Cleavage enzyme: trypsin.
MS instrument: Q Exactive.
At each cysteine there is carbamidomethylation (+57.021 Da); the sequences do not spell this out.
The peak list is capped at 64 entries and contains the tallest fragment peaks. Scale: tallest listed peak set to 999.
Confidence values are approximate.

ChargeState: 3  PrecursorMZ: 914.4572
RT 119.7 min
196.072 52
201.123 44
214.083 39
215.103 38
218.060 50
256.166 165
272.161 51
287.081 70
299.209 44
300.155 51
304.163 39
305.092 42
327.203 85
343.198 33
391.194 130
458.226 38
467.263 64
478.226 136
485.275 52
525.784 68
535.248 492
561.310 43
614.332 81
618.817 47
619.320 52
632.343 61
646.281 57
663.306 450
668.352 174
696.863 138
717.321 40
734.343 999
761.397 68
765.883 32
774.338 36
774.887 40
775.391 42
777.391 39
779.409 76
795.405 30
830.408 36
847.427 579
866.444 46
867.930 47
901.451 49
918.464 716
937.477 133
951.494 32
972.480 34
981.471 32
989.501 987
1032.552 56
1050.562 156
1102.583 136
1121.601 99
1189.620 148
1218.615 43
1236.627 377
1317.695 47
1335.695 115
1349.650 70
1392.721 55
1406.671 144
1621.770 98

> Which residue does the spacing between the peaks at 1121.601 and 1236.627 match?
The residue mass of aspartate (D) is 115.027, which matches the gap of 115.026.

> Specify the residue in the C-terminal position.
Arginine, symbol R.

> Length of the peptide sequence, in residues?
It contains 28 residues.

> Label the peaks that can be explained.
304.163 is y2, 391.194 is y3, 478.226 is y4, 535.248 is y5, 663.306 is y6, 734.343 is y7, 847.427 is y8, 918.464 is y9, 989.501 is y10, 1102.583 is y11, 1189.620 is y12, 1349.650 is y13, 1406.671 is y14, 256.166 is b3, 327.203 is b4, 485.275 is b6, 632.343 is b7, 779.409 is b8, 866.444 is b9, 937.477 is b10, 1050.562 is b11, 1121.601 is b12, 1236.627 is b13, 1335.695 is b14, 1392.721 is b15, 646.281 is y6-NH3, 717.321 is y7-NH3, 830.408 is y8-NH3, 972.480 is y10-NH3, 467.263 is b6-H2O, 614.332 is b7-H2O, 761.397 is b8-H2O, 1032.552 is b11-H2O, 1218.615 is b13-H2O, 1317.695 is b14-H2O, 1621.770 is b17-H2O, 299.209 is a4, 201.123 is int SI, 215.103 is int DV, 218.060 is int GC, 272.161 is int SAL, 287.081 is int GCS-H2O, 300.155 is int LAD, 305.092 is int GCS, 343.198 is int SALA

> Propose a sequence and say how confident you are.
* VGVAGTFFSALADVGCSIAAIAQGSSER: very high, 99%

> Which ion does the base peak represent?
m/z 734.343 corresponds to y7, i.e. the last 7 residues (AQGSSER), charge 1+.